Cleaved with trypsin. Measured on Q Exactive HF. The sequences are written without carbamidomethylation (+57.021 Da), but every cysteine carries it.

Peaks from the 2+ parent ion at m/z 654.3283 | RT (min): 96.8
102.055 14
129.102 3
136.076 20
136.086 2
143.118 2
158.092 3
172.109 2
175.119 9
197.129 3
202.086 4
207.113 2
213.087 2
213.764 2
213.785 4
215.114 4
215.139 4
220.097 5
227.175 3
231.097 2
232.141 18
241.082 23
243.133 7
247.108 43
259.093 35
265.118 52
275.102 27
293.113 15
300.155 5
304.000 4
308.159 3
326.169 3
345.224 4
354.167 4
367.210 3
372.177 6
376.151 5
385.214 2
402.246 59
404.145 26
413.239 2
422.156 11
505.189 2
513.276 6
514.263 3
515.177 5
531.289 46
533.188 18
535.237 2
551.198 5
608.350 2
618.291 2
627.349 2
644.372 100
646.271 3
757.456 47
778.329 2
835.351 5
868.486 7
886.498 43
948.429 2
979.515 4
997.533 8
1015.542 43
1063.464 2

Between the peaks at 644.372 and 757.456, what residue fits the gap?
The residue matching the gap of 113.084 is leucine or isoleucine (L/I), residue mass 113.084.

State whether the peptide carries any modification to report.
No modifications to list.

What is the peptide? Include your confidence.
EYEEILEGIGR - 99%

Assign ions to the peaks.
m/z 644.372: y6
m/z 402.246: y4
m/z 265.118: a2
m/z 757.456: y7
m/z 531.289: y5
m/z 1015.542: y9
m/z 886.498: y8
m/z 259.093: int. EE
m/z 275.102: b2-H2O
m/z 404.145: b3-H2O
m/z 241.082: int. EE-H2O
m/z 136.076: Y immonium
m/z 232.141: y2
m/z 533.188: b4-H2O
m/z 293.113: b2
m/z 102.055: a1
m/z 422.156: b3
m/z 175.119: y1
m/z 997.533: y9-H2O
m/z 868.486: y8-H2O
m/z 243.133: int. EI
m/z 372.177: int. EEI
m/z 513.276: y5-H2O
m/z 551.198: b4
m/z 300.155: int. LEG
m/z 215.139: int. EI-CO
m/z 215.114: y2-NH3
m/z 345.224: y3
m/z 354.167: int. EEI-H2O
m/z 646.271: b5-H2O
m/z 158.092: y1-NH3
m/z 227.175: int. IL
m/z 514.263: y5-NH3
m/z 627.349: y6-NH3
m/z 231.097: int. EE-CO
m/z 413.239: int. ILEG
m/z 535.237: int. YEEI

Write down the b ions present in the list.
b2, b3 and b4.